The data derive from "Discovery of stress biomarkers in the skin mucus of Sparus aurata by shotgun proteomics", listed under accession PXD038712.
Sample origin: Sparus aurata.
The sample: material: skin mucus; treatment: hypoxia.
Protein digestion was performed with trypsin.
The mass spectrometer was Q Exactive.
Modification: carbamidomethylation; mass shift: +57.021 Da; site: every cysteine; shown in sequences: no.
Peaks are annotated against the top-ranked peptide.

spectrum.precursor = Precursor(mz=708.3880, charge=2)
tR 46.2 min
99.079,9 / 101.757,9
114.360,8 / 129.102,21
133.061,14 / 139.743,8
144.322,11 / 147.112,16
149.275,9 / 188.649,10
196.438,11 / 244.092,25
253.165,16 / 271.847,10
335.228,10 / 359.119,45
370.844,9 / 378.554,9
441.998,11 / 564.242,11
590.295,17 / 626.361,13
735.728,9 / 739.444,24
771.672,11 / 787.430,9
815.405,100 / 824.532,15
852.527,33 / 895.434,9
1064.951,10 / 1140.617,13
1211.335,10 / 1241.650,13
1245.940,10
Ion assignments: {"y1": 147.112, "y4": 564.242, "b5": 626.361, "b6": 739.444, "b7": 852.527, "b9": 1140.617, "y1-H2O": 129.102, "b2-NH3": 253.165, "a7": 824.532}
Putative peptide: LRNIELICQEK (prob. 0.99)
Mods: only the fixed ones; Molecular formula: C60H106N18O19S; Calculated mass: 1414.7602 Da; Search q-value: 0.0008; From protein: Microtubule-associated protein RP/EB family member 1 (MAPRE1, A0A671Z0T7); Neutral mass: 1414.761 Da; Residues the ladder does not order: L1-E5, C8-Q9